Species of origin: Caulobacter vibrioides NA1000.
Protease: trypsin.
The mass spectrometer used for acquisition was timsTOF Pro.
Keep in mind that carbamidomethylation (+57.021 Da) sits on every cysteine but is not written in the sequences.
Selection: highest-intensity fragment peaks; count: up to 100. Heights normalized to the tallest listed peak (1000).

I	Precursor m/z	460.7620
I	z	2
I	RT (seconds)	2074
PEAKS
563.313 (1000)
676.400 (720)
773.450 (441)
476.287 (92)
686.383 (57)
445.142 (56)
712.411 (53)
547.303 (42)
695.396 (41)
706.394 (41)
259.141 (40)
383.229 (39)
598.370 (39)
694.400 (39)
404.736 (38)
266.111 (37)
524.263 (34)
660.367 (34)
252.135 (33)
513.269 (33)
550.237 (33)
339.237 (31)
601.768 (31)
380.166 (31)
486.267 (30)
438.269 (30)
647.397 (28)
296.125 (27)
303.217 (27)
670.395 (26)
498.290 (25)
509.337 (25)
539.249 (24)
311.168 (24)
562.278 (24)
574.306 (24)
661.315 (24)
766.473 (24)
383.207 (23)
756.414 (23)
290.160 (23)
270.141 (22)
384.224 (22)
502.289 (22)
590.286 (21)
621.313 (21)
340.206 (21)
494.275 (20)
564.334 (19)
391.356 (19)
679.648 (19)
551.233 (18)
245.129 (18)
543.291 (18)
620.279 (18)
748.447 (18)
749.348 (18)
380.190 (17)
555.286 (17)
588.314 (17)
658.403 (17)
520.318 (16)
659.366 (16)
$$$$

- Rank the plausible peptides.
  {"FPLSSLTR": 0.98}

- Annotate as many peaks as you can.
  b2 at 245.129, y2-NH3 at 259.141, b3-H2O at 340.206, y4 at 476.287, int. PLSSL at 498.290, y5 at 563.313, y6-NH3 at 659.366, y6 at 676.400, y7-NH3 at 756.414, y7 at 773.450

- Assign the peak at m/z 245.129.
  m/z 245.129: b2, the first 2 residues (FP), charge 1+.

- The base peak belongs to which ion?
  What appears at m/z 563.313 is y5, namely the last 5 residues (SSLTR), charge 1+.